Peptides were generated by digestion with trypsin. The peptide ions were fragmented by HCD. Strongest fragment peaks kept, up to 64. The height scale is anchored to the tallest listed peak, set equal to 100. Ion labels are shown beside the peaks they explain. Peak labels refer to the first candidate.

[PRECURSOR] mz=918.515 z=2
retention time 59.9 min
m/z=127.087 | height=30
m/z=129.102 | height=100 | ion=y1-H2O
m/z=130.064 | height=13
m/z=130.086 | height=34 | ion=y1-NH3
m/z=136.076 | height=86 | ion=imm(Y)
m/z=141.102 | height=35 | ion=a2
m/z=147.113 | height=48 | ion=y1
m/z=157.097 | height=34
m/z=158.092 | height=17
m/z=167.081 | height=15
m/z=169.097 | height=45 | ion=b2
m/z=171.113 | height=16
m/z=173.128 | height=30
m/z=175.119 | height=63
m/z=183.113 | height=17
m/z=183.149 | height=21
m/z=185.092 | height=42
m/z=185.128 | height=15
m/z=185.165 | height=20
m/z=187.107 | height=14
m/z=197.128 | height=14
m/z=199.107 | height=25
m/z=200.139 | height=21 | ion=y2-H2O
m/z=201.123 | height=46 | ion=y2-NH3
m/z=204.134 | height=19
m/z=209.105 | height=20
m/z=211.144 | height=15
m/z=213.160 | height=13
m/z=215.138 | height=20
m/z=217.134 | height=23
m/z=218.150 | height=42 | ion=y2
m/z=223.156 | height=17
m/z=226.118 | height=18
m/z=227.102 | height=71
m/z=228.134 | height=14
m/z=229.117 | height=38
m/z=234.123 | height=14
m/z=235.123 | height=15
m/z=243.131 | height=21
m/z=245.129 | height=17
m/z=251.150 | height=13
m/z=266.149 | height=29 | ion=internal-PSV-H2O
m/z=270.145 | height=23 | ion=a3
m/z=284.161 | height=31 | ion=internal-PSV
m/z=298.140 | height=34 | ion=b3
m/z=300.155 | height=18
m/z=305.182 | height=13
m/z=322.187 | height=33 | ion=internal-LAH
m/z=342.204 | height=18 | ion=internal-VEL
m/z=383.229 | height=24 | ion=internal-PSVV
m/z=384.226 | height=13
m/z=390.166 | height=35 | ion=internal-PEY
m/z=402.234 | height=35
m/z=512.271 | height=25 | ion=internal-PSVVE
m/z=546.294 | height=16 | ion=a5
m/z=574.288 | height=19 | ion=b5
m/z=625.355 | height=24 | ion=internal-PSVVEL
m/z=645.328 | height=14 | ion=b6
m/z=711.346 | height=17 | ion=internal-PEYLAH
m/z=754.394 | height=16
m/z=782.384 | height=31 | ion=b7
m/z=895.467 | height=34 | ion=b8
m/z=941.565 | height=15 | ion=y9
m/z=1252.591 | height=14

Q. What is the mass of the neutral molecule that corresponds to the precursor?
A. The calculation (m/z − 1.00728) × 2 returns 1835.015 Da.

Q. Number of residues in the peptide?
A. Peptide length = 17 residues.

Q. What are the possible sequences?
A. APEYLAHIPSVVELVAK - 0.98

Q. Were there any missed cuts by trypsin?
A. None were missed.

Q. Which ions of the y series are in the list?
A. y1, y2 and y9.

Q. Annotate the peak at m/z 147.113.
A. That's y1 at m/z 147.113, in other words the last residue (K), charge 1+.

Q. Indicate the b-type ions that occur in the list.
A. b2, b3, b5, b6, b7 and b8.